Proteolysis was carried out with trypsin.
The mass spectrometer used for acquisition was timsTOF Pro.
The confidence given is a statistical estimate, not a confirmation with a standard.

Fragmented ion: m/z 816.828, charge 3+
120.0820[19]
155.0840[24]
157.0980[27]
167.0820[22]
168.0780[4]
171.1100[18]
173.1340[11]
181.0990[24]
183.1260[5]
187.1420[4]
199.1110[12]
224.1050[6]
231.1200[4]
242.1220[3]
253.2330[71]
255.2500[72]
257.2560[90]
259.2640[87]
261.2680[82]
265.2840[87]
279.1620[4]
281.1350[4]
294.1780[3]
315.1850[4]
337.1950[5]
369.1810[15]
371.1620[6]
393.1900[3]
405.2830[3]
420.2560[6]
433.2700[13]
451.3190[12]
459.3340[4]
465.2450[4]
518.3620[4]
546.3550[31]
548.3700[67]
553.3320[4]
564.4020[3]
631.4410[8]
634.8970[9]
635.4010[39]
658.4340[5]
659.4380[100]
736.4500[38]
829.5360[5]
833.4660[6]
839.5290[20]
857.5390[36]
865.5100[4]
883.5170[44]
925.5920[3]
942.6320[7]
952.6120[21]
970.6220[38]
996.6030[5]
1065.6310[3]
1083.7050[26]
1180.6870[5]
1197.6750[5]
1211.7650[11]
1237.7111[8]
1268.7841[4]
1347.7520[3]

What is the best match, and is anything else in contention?
[+304.2071]-QLLPTLLQGPSIFTSPK[+304.2071], almost certain, 99%

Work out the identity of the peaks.
659.4380 b3, 548.3700 y2, 883.5170 y5, 635.4010 y3, 970.6220 b6, 736.4500 y4, 857.5390 b5, 546.3550 b2, 1083.7050 b7, 952.6120 b6-H2O, 839.5290 b5-H2O, 120.0820 F immonium, 433.2700 b1, 451.3190 y1, 1211.7650 b8, 631.4410 a3, 1237.7111 y9, 942.6320 a6, 996.6030 y6, 1180.6870 y8, 865.5100 y5-H2O, 553.3320 int(PTLLQ), 1268.7841 b9, 518.3620 a2, 1347.7520 y10-H2O, 1065.6310 y7-H2O

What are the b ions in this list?
b1, b2, b3, b5, b6, b7, b8 and b9.

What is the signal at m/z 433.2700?
The signal at m/z 433.2700 is annotated b1: the first residue (Q), charge 1+.